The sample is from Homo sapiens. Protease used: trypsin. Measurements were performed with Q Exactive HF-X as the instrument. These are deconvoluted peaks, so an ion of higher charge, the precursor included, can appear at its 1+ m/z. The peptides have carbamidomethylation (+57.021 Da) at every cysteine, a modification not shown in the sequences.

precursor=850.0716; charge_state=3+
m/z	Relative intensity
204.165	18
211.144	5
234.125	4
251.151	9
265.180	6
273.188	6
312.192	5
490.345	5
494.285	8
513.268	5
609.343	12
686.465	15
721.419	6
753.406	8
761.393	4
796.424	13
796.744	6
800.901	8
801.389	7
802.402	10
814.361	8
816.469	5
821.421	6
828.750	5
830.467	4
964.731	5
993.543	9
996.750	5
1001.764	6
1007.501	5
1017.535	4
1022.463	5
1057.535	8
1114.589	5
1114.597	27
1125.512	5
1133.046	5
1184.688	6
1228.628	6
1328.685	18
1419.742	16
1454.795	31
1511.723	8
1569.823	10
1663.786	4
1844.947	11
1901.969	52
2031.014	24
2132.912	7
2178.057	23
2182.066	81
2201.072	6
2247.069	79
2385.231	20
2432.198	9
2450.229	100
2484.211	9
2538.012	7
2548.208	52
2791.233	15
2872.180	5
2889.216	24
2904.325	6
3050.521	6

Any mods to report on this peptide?
Yes, the peptide is modified: a SILAC label on K2, phosphorylation on S3, oxidation on M4, a heavy SILAC label on R14 and a heavy SILAC label on R21.

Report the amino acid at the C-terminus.
R, arginine.

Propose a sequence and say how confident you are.
AK[Label:2H(4)]S[Phospho]M[Oxidation]EGFQDLLNMR[Label:13C(6)]PDQSNVR[Label:13C(6)] [secure]

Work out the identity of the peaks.
204.165 = b2 | 273.188 = b3-H3PO4 | 609.343 = y5 | 821.421 = y7 | 1007.501 = y17-NH3++ | 1114.589 = y9 | 1228.628 = y10 | 1454.795 = y12 | 1569.823 = y13 | 1663.786 = b14-CH4SO | 1844.947 = y15 | 1901.969 = y16 | 2031.014 = y17 | 2178.057 = y18 | 2247.069 = y19-H3PO4 | 2548.208 = precursor

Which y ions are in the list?
y5, y7, y9, y10, y12, y13, y15, y16, y17 and y18.

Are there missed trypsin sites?
Missed sites: 0.